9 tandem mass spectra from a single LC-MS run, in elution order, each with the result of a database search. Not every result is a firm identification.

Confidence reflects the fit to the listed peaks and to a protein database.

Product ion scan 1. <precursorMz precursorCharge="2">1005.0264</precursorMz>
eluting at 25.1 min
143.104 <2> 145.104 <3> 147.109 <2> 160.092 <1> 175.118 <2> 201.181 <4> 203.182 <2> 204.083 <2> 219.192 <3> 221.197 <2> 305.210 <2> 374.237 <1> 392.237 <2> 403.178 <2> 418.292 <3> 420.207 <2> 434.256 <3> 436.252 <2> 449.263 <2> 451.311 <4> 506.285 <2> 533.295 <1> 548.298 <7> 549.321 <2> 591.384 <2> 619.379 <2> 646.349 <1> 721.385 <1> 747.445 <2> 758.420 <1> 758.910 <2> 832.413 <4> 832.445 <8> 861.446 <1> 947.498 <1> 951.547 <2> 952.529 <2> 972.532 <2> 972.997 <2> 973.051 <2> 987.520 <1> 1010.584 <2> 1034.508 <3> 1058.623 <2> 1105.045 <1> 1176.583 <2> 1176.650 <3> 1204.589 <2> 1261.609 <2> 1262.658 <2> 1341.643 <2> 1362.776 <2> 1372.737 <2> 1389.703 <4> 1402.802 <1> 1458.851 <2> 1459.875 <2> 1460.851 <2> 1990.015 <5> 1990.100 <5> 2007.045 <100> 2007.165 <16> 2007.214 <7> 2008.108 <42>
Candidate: (itraq8)-SGGIQGGISN(deam)GEIINMR selected as M+1 (fair)
Neutral mass: 2008.038 Da (M+1 peak)
Fragment assignments:
* 175.118 = y1+
* 392.237 = b1+
* 403.178 = y3-NH3+
* 420.207 = y3+
* 449.263 = b2+
* 506.285 = b3+
* 533.295 = y4+
* 591.384 = a4+
* 619.379 = b4+
* 747.445 = b5+
* 832.445 = y7+
* 1034.508 = y9+
* 1176.650 = b10+
* 1204.589 = y11+
* 1261.609 = y12+
* 1389.703 = y13+

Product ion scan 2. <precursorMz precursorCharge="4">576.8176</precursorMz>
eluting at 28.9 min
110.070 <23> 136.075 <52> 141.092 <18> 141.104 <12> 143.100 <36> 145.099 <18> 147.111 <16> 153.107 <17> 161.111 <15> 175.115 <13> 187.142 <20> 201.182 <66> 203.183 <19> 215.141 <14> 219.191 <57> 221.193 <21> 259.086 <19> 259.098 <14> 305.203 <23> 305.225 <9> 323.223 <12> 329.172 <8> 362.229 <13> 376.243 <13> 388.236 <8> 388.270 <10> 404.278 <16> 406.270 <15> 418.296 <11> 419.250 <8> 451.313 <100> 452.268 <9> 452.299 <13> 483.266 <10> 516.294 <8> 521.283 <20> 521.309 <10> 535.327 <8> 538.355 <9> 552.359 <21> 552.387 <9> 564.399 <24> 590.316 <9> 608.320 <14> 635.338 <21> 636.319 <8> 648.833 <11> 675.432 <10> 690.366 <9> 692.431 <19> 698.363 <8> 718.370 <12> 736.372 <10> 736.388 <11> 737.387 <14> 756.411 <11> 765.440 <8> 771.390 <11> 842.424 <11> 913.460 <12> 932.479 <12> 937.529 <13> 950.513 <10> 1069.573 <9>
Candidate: (itraq8)-TN(deam)NTLTIIDSGIGM(ox)TK(itraq8) (fair)
Neutral mass: 2303.241 Da
Fragment assignments:
* 451.313 = y1+
* 521.283 = b2+
* 535.327 = y2-NH3+
* 552.359 = y2+
* 635.338 = b3+
* 718.370 = b4-H2O+
* 736.372 = b4+
* 756.411 = y4+
* 932.479 = b6-H2O+
* 950.513 = b6+

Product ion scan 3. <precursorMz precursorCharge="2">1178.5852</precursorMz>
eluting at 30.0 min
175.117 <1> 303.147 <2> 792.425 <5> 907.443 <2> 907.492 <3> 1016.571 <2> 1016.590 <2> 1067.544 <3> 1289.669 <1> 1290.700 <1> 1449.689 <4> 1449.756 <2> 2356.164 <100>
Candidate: YRVENLYEGPLDDQYAAAIR (tentative)
Neutral mass: 2355.156 Da
Fragment assignments:
* 175.117 = y1+
* 303.147 = b2-NH3+
* 792.425 = y7+
* 1289.669 = y12+
* 1449.689 = b12+
* 2356.164 = precursor+

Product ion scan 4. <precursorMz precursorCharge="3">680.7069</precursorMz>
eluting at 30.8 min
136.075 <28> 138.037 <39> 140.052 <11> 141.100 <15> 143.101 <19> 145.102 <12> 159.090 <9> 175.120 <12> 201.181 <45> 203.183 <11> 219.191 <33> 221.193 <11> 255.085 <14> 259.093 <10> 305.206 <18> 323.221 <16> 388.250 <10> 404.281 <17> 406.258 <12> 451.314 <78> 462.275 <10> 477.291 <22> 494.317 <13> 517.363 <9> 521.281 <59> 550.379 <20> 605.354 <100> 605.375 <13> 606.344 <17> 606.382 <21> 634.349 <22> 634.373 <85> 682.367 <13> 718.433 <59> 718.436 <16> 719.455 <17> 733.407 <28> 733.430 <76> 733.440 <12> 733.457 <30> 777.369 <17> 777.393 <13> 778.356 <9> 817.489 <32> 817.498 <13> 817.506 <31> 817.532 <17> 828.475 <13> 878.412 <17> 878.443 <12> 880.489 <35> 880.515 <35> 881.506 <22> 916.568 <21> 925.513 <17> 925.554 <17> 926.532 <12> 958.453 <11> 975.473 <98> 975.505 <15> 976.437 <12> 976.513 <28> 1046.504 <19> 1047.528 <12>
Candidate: (itraq8)-SEIVFIAPTGEEISSR selected as M+1 (firm)
Theoretical neutral mass: 2038.0889 Da; Explained intensity: 25%; Cleavages seen: 10 of 15; Neutral mass: 2039.099 Da (M+1 peak)
Fragment assignments:
* 175.120 = y1+
* 462.275 = y4+
* 521.281 = b2+
* 606.382 = a3+
* 634.373 = b3+
* 733.440 = b4+
* 777.369 = y7+
* 878.412 = y8+
* 880.515 = b5+
* 958.453 = y9-NH3+
* 975.473 = y9+
* 1046.504 = y10+

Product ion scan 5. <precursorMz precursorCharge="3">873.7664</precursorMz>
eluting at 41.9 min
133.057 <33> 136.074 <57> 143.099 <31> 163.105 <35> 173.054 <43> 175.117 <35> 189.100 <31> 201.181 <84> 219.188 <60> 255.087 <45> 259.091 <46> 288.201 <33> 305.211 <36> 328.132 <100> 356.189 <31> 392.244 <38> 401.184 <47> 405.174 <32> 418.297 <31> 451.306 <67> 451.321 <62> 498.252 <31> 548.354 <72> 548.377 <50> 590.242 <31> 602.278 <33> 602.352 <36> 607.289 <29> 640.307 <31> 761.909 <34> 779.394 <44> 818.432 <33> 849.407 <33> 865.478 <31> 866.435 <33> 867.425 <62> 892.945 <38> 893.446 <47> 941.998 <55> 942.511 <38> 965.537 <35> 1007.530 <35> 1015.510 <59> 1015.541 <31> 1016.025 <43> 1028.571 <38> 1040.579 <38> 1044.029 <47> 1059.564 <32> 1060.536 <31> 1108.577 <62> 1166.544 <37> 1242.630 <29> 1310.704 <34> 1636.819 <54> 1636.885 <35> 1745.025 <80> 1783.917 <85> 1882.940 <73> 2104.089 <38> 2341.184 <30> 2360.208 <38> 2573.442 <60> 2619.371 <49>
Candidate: (itraq8)-SGPYGQIFRPDNFVFGQSGAGN (good)
Theoretical neutral mass: 2618.2821 Da; Explained intensity: 26%; Cleavages seen: 10 of 21; Neutral mass: 2618.277 Da; Termini: one end was not made by the enzyme
Fragment assignments:
* 136.074 = Imm-Y
* 173.054 = y2-NH3+
* 305.211 = whole tag
* 392.244 = b1+
* 405.174 = y5+
* 590.242 = y7+
* 761.909 = b11++
* 941.998 = b14++
* 1007.530 = b7+
* 1015.510 = b15++
* 1044.029 = b16++
* 1310.704 = b9+
* 1636.819 = b12+
* 1783.917 = b13+
* 1882.940 = b14+
* 2341.184 = b19-H2O+

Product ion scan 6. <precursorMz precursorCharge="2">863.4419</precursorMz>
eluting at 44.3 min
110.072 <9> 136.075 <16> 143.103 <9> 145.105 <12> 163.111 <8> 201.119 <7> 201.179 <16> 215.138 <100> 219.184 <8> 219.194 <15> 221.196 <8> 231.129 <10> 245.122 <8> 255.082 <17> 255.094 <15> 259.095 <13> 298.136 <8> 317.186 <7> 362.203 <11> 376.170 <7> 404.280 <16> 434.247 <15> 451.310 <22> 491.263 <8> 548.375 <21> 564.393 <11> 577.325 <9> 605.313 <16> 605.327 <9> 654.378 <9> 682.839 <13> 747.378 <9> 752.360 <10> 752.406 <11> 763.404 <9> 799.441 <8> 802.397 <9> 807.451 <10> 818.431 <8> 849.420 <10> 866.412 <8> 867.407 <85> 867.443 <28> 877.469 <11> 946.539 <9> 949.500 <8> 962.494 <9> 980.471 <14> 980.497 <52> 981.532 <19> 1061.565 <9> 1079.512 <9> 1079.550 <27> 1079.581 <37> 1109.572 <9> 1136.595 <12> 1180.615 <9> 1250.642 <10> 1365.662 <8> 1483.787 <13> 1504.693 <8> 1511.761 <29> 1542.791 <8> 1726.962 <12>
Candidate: (itraq8)-EGNFDLVGNNFPV (firm)
Theoretical neutral mass: 1724.8677 Da; Explained intensity: 41%; Cleavages seen: 9 of 12; Neutral mass: 1724.869 Da; Termini: one end was not made by the enzyme
Fragment assignments:
* 215.138 = y2+
* 362.203 = y3+
* 434.247 = b1+
* 577.325 = a3+
* 605.313 = b3+
* 849.420 = b5-H2O+
* 867.407 = b5+
* 962.494 = b6-H2O+
* 980.497 = b6+
* 1061.565 = b7-H2O+
* 1079.581 = b7+
* 1136.595 = b8+
* 1250.642 = b9+
* 1511.761 = b11+

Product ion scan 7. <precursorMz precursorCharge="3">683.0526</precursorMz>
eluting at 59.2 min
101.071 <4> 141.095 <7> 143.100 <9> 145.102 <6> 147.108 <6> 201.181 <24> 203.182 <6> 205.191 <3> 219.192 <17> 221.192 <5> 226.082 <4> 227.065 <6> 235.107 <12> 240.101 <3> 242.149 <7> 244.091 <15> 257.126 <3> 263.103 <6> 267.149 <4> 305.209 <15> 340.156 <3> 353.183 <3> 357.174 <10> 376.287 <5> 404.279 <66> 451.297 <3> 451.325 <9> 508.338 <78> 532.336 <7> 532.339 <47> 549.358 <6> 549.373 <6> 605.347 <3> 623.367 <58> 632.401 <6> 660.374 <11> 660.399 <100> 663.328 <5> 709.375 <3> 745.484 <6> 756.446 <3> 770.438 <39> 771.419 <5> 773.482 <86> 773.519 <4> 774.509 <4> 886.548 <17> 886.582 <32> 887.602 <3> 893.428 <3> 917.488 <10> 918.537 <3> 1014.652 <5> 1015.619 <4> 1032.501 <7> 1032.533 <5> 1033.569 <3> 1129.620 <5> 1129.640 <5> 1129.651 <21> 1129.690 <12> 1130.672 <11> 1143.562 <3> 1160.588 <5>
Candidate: (itraq8)-VQQLLQDFFN(deam)GK(itraq8) selected as M+1 (good)
Theoretical neutral mass: 2045.1407 Da; Explained intensity: 71%; Cleavages seen: 11 of 11; Neutral mass: 2046.136 Da (M+1 peak)
Fragment assignments:
* 101.071 = Imm-Q
* 235.107 = internal-DF-CO
* 242.149 = internal-QL
* 244.091 = internal-QD
* 257.126 = internal-QQ
* 263.103 = internal-DF
* 357.174 = internal-LQD
* 376.287 = a1+
* 404.279 = b1+
* 451.325 = y1+
* 508.338 = y2+
* 532.339 = b2+
* 623.367 = y3+
* 632.401 = a3+
* 660.399 = b3+
* 745.484 = a4+
* 756.446 = b4-NH3+
* 770.438 = y4+
* 773.482 = b4+
* 886.582 = b5+
* 917.488 = y5+
* 1032.533 = y6+
* 1129.651 = b7+
* 1143.562 = y7-NH3+
* 1160.588 = y7+

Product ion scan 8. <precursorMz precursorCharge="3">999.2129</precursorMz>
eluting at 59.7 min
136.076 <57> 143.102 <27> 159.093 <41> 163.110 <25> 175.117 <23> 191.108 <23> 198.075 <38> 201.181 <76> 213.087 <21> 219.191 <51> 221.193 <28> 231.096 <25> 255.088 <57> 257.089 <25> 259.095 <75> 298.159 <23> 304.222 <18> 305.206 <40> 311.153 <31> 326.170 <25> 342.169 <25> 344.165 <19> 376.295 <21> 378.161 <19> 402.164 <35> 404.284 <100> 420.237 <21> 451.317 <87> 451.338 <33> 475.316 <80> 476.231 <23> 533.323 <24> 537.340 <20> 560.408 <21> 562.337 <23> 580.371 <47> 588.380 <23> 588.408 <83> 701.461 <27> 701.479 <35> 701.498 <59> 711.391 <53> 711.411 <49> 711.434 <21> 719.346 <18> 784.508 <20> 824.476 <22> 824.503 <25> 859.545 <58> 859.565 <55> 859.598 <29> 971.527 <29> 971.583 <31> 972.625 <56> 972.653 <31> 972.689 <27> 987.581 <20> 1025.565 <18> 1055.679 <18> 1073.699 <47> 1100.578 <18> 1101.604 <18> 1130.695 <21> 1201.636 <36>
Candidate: (itraq8)-VALITGITGQDGSYLTEFLMEK(itraq8) selected as M+1 (firm)
Theoretical neutral mass: 2993.6245 Da; Explained intensity: 38%; Cleavages seen: 14 of 21; Neutral mass: 2994.617 Da (M+1 peak)
Fragment assignments:
* 136.076 = Imm-Y
* 402.164 = internal-TGQD
* 404.284 = b1+
* 451.317 = y1+
* 475.316 = b2+
* 560.408 = a3+
* 580.371 = y2+
* 588.408 = b3+
* 701.479 = b4+
* 711.411 = y3+
* 784.508 = b5-H2O+
* 824.476 = y4+
* 859.565 = b6+
* 972.653 = b7+
* 1055.679 = b8-H2O+
* 1073.699 = b8+
* 1100.578 = y6+
* 1130.695 = b9+
* 1201.636 = y7+

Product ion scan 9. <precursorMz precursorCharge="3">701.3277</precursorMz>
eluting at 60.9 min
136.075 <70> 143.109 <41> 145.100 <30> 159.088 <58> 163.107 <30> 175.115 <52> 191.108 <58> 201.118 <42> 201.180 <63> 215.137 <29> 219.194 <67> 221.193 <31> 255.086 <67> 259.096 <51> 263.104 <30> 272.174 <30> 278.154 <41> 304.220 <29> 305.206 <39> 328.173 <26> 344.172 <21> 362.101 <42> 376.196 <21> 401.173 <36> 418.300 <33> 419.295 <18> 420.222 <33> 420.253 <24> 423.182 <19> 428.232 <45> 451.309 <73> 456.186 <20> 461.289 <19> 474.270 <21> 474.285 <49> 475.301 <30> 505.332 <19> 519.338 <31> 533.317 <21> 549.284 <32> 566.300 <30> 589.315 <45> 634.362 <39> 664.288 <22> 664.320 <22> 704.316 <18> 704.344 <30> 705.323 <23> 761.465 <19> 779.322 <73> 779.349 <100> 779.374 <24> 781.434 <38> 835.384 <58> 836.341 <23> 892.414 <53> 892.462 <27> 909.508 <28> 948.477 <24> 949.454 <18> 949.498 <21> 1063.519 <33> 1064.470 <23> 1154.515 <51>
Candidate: (itraq8)-DEN(deam)DLFDIMDDWLR (firm)
Theoretical neutral mass: 2100.9617 Da; Explained intensity: 21%; Cleavages seen: 10 of 13; Neutral mass: 2100.961 Da
Fragment assignments:
* 474.285 = y3+
* 549.284 = b2+
* 589.315 = y4+
* 664.320 = b3+
* 704.344 = y5+
* 779.349 = b4+
* 835.384 = y6+
* 892.414 = b5+
* 948.477 = y7+
* 1063.519 = y8+
* 1154.515 = b7+

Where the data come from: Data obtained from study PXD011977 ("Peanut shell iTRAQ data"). Sampled organism(s): Arachis hypogaea. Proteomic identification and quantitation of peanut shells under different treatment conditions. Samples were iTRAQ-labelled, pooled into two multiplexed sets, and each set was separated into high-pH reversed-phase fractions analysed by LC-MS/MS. Sample details: run type: fraction series; material: shell; extract: high-pH reversed-phase peptide fraction; itraq channels: mixed treatment conditions. enzyme=trypsin. Spectra from TripleTOF 5600.